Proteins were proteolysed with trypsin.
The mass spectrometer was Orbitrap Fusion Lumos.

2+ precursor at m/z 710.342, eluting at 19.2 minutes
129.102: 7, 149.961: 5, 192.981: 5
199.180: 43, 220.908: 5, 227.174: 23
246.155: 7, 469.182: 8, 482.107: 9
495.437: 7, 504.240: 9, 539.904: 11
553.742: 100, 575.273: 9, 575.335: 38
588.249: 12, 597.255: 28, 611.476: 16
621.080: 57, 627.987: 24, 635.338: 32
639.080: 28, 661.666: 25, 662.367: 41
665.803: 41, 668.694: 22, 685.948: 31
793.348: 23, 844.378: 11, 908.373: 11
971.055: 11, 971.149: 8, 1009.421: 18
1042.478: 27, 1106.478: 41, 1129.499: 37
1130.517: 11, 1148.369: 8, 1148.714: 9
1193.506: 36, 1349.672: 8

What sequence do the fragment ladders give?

Precursor neutral mass is 1418.669 Da (m/z 710.342, charge state 2+).

The y series is read from the C-terminus and starts from water plus a proton (19.018):
y2 246.155: +227.137 = a gap (could be A + R, or L/I + N, or Q + V, in either order)
y4 504.240: +258.085 = perhaps E + E
y5 575.273: +71.033 = A
y7 793.348: +218.075 = a gap (could be A + M(+15.99), or M + S, in either order)
y8 908.373: +115.025 = D
y9 1009.421: +101.048 = T
y10 1106.478: +97.057 = P
y11 1193.506: +87.028 = S
How far from the last y ion to MH+? 226.17 = perhaps L/I + L/I

That gives (226.17 Da)SPTD(218.075 Da)A(258.085 Da)(227.137 Da); these steps do not settle the rest.

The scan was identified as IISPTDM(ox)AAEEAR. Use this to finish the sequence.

II accounts for the 226.17 gap (calc. 226.168).
M(ox)A accounts for the 218.075 gap (calc. 218.073).
EE accounts for the 258.085 gap (calc. 258.085).
AR accounts for the 227.137 gap (calc. 227.138).
The peptide's calculated mass is 1418.671 Da.

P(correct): 99%
Peaks accounted for:
y(2): 246.155
y(4): 504.240
y(5): 575.273
y(7): 793.348
y(8): 908.373
y(9): 1009.421
y(10): 1106.478
y(10)^2+: 553.742
y(11): 1193.506
y(11)^2+: 597.255
b(2): 227.174
y(8)-CH4SO: 844.378
y(10)-CH4SO: 1042.478
y(11)-H2O^2+: 588.249
a(2): 199.180